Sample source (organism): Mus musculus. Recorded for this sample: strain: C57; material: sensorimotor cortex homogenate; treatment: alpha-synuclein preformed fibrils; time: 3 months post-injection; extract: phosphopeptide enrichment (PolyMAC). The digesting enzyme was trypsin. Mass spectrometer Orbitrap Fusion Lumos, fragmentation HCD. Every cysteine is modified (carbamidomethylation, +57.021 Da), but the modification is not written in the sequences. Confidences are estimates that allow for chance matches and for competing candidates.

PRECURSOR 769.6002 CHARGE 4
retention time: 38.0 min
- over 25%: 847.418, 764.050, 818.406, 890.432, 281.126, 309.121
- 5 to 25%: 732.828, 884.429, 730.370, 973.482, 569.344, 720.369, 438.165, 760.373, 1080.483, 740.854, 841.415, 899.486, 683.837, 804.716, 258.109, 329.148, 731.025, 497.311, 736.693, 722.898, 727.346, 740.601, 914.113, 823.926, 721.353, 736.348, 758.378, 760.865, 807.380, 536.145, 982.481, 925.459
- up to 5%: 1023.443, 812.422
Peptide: [-17.0265]-QGS[+79.9663]AESYTSRPSDSDVSLEEDREALRK
Reliability: likely, 80%
Lower-ranked matches: -
Precursor neutral mass: 3074.372 Da
Marked peaks:
- y12++, 722.898
- y14++, 823.926
- y17++, 973.482
- y19+++, 730.370
- y20+++, 764.050
- y21+++, 818.406
- y22+++, 847.418
- y23+++, 890.432
- y24+++, 914.113
- b5, 536.145
- b4-H3PO4, 309.121
- b5-H3PO4, 438.165